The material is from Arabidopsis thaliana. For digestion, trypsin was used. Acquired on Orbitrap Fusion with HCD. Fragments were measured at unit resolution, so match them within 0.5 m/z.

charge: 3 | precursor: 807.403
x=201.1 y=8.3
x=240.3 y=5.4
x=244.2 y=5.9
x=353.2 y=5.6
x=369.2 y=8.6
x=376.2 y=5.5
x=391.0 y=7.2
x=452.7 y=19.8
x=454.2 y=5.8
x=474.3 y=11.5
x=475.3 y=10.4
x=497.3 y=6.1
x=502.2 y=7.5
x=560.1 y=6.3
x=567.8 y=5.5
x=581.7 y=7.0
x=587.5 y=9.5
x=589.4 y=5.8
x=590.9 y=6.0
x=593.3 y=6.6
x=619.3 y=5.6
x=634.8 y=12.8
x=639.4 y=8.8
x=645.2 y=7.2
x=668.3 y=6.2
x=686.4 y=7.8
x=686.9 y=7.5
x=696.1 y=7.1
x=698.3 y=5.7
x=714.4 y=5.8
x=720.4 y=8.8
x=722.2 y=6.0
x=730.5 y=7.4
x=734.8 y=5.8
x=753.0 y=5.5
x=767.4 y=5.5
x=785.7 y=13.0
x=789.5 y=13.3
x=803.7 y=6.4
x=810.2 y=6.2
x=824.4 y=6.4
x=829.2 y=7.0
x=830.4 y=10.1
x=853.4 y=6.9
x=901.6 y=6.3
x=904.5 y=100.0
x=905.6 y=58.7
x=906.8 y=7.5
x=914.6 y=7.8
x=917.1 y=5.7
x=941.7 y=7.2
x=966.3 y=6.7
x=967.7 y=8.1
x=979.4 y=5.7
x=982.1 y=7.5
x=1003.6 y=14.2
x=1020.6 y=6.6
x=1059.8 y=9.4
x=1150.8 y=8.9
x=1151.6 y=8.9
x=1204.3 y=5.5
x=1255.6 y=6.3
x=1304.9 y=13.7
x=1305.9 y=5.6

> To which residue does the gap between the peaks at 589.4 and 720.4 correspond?
Difference 131.0, in line with methionine (M) (residue mass 131.0).

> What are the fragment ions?
474.3 is y4, 589.4 is y5, 720.4 is y6, 904.5 is y8, 452.7 is y8²⁺, 1003.6 is y9, 645.2 is y12²⁺, 587.5 is b6, 686.4 is b7, 785.7 is b8, 914.6 is b9, 1304.9 is b13, 789.5 is y7-H2O, 240.3 is b3-H2O, 369.2 is b4-H2O, 767.4 is b8-H2O, 905.6 is y8+i, 1305.9 is b13+i

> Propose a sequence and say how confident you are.
LGSEVTVVEFAGDIVPSMDGEIR (confidence 0.99)

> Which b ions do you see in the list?
b6, b7, b8, b9 and b13.

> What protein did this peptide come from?
Dihydrolipoyl dehydrogenase 1, mitochondrial (LPD1, Q9M5K3), residues 236 to 258.

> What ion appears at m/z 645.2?
The annotation at m/z 645.2 is y12²⁺, which stands for the last 12 residues (GDIVPSMDGEIR), charge 2+.